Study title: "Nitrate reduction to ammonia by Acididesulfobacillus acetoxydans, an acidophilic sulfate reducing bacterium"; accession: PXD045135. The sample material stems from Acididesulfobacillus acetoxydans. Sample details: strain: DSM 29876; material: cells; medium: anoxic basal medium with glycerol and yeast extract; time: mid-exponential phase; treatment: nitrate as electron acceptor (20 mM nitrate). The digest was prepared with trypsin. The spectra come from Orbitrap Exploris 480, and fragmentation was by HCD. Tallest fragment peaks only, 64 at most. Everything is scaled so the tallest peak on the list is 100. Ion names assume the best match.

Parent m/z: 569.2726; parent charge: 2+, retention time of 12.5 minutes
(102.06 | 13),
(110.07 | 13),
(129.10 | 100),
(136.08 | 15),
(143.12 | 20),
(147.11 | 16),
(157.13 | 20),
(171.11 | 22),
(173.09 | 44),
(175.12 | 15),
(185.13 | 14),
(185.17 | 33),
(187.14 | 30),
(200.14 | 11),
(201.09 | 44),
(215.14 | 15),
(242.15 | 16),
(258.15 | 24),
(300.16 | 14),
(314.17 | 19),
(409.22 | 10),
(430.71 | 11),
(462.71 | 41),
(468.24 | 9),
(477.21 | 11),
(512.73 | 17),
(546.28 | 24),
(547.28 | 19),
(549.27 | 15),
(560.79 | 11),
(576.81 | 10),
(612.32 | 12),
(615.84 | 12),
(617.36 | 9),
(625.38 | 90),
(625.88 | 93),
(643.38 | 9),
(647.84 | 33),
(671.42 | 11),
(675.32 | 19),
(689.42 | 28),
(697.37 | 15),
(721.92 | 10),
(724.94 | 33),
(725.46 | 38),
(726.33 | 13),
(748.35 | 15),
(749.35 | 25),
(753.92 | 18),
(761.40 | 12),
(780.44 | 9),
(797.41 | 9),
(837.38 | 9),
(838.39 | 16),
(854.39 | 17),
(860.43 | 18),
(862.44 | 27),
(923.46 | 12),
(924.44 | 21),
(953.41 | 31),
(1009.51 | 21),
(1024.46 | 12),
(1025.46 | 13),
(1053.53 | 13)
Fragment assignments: 175.12 -> y1 +R | 409.22 -> y3 +YA | 546.28 -> y4 +H | 675.32 -> y5 +E | 838.39 -> y6 +Y | 953.41 -> y7 +D | 477.21 -> y7^2+ | 1024.46 -> y8 +A | 512.73 -> y8^2+ | 185.13 -> b2 +LA | 300.16 -> b3 +D | 157.13 -> a2 | 102.06 -> imm(E) | 110.07 -> imm(H) | 136.08 -> imm(Y) | 1025.46 -> y8 isotope
First choice: LADYEHYAR (confidence 99%)
Formula: C51H72N14O16
Calculated monoisotopic mass: 1136.5251 Da
Explained intensity: 18%
Measured neutral mass: 1136.531 Da
Order not fixed by the main ion series: Y7-A8